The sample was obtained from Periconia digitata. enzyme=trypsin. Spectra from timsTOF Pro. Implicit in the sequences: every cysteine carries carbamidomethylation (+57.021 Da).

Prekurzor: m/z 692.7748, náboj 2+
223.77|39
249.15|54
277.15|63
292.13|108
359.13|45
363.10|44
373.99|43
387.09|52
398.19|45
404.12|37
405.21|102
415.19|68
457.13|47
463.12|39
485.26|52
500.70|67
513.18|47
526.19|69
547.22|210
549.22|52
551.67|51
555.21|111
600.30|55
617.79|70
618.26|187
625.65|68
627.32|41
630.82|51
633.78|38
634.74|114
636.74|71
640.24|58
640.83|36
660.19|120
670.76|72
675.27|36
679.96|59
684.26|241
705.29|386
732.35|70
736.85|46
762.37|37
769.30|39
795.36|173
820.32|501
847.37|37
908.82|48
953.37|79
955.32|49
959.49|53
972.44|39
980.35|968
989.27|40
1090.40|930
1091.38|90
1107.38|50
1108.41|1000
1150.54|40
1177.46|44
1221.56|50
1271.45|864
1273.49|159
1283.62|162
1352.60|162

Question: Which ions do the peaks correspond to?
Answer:
mz,ion
277.15,b2
292.13,internal YQ
363.10,internal CDS
405.21,b3
547.22,y4
618.26,y5
684.26,parent-NH3^2
705.29,y6
820.32,y7
953.37,b8
980.35,y8
1090.40,y9-H2O
1091.38,y9-NH3
1108.41,y9
1271.45,y10

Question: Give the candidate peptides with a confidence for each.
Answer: IYQCDSADCPR (very high, 99%)

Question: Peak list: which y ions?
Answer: y4, y5, y6, y7, y8, y9 and y10.

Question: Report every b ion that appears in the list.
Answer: b2, b3 and b8.